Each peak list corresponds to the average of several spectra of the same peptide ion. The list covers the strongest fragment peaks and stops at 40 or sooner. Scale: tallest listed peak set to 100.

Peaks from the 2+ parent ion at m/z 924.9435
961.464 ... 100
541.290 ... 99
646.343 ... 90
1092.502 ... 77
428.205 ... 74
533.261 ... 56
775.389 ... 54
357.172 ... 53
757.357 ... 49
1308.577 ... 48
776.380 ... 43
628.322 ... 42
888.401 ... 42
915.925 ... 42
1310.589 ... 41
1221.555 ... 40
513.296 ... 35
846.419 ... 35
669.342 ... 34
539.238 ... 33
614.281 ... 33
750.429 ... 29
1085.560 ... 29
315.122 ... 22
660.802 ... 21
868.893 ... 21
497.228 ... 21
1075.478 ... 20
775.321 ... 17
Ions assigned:
- y5, 533.261
- y6, 646.343
- y7, 775.389
- y8, 961.464
- y9, 1092.502
- y11, 1308.577
- b3, 357.172
- b4, 428.205
- b5, 541.290
- b6, 628.322
- b7, 757.357
- b8, 888.401
- y9-NH3, 1075.478
- a5, 513.296
- p-H2O^2, 915.925
- int(QDA), 315.122
- y7 M+1, 776.380
Peptide: LQDALSEMWELEAASR (confidence 99%)
Modified residues: none
Molecular formula: C79H125N21O28S
Matched intensity: 73%
Order not shown by the fragments: L1-D3, E12-R16

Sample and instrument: Material from Zea mays was analysed. The technique used to fragment the peptides was CID.